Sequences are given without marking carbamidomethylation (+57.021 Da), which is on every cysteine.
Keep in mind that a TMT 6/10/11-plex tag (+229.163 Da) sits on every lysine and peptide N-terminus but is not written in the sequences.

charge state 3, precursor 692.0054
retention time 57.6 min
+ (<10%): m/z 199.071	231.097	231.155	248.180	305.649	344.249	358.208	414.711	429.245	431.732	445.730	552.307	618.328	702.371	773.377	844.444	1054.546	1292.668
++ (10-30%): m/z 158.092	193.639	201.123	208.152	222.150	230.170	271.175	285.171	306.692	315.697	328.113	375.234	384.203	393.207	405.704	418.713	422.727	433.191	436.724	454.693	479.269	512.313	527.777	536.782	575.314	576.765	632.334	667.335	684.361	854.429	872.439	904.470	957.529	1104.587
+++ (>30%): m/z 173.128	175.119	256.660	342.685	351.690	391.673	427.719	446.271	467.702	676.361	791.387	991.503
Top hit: RGS(ph)GDTSISIDTEASIR (prob. 99%)
PTMs: phosphorylation on S3; Precursor error: +0.1 ppm; Matched intensity: 68%; Bonds covered: 13 of 16; Protein: Leucine-rich repeat flightless-interacting protein 1 (LRRFIP1, Q32MZ4); Location: 118-134; Measured neutral mass: 2072.994 Da; Order not shown by the fragments: G4-D5, T6-S7, S15-I16
Identified fragments: 158.09 y1-NH3 | 173.13 int. SI-CO | 175.12 y1 | 193.64 b1++ | 201.12 int. SI | 222.15 b2++ | 230.17 tag ion | 231.10 int. TE | 256.66 b3-H3PO4++ | 271.18 y2-NH3 | 285.17 b4-H3PO4++ | 305.65 b3++ | 342.69 b5-H3PO4++ | 358.21 y3-NH3 | 375.23 y3 | 391.67 b5++ | 393.21 b6-H3PO4++ | 429.25 y4-NH3 | 433.19 b6-H2O++ | 436.72 b7-H3PO4++ | 446.27 y4 | 512.31 b3-H3PO4 | 536.78 b9-H3PO4++ | 575.31 y5 | 576.77 b9-H2O++ | 676.36 y6 | 684.36 b5-H3PO4 | 773.38 y7-H2O | 791.39 y7 | 872.44 b7-H3PO4 | 904.47 y8 | 991.50 y9 | 1104.59 y10 | 1292.67 y12

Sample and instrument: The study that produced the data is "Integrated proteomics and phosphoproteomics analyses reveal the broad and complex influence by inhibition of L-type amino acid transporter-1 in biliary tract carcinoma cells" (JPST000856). The sample analysed here came from Homo sapiens. Recorded for this sample: strain: KKU-213; material: biliary tract cancer cells; extract: IMAC phosphopeptide enrichment. Enzyme used for proteolysis: trypsin. The instrument used was Q Exactive.